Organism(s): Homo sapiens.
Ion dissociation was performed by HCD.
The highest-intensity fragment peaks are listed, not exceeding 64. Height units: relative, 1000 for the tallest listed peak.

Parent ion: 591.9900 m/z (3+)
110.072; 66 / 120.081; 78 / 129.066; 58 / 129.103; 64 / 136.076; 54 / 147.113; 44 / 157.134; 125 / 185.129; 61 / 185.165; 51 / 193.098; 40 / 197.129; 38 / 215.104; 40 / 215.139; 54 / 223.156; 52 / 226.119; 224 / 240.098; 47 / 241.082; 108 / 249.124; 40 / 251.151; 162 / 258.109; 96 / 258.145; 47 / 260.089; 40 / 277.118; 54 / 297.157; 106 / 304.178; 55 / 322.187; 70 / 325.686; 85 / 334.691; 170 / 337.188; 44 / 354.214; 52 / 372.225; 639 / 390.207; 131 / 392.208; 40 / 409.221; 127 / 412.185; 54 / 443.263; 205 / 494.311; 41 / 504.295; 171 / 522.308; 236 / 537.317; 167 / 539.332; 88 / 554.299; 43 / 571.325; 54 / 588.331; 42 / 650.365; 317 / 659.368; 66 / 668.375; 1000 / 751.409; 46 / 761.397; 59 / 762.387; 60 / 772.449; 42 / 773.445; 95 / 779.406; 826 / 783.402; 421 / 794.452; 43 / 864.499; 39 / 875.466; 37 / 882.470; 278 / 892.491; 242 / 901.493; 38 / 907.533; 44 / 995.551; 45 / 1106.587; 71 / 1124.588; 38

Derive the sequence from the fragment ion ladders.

The precursor is at m/z 591.9900, its charge is 3+, and its neutral mass is 1772.948 Da.

y fragments, read from the C-terminus, starting with one water and one proton (19.018):
y1 147.113: +128.095 = K
y3 372.225: +225.112 = a gap that may be P + Q (this step gives no order)
y4 443.263: +71.038 = A
y5 571.325: +128.062 = Q
y6 668.375: +97.050 = P
y7 783.402: +115.027 = D
y8 882.470: +99.068 = V
y9 995.551: +113.081 = L/I
y10 1124.588: +129.037 = E
MH+ - last y ion: 649.37 = a gap that this step does not resolve

b fragments, read from the N-terminus, starting with one proton (1.007):
b2 251.151: +250.144 = a gap that may be H + L/I (this step gives no order)
b3 322.187: +71.036 = A
b4 409.221: +87.034 = S
b5 522.308: +113.087 = L/I
b6 650.365: +128.057 = Q
b7 779.406: +129.041 = E
b8 892.491: +113.085 = L/I
b10 1106.587: +214.096 = a gap that may be D + V (this step gives no order)

So far the sequence reads [gap 250.144]ASLQELVDPQA[gap 225.112]K, with masses in place of the unread parts. L is written for L/I.

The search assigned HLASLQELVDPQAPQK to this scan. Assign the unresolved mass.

Gap 250.144 -> HL (250.143)
Gap 225.112 -> PQ (225.111)
Its calculated mass is 1772.942 Da, and the precursor gives 1772.948.

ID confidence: 99%
Marked peaks: 668.375 y6, 779.406 b7, 372.225 y3, 783.402 y7, 650.365 b6, 882.470 y8, 892.491 b8, 522.308 b5, 226.119 int PQ, 443.263 y4, 504.295 b5-H2O, 334.691 y6^2+, 251.151 b2, 390.207 b7^2+, 409.221 b4, 157.134 int LA-CO, 297.157 int PQA, 258.109 int QE, 325.686 b6^2+, 1106.587 b10, 322.187 b3, 110.072 imm H, 129.103 y1-H2O, 185.129 int LA, 762.387 b7-NH3, 761.397 b7-H2O, 304.178 b3-H2O, 412.185 int DPQA, 571.325 y5, 354.214 y3-H2O, 223.156 a2, 240.098 int QE-H2O, 258.145 y2-NH3, 751.409 a7, 995.551 y9, 147.113 y1, 554.299 y5-NH3, 494.311 a5, 392.208 y7^2+, 215.104 int VD, 864.499 a8, 1124.588 y10, 875.466 b8-NH3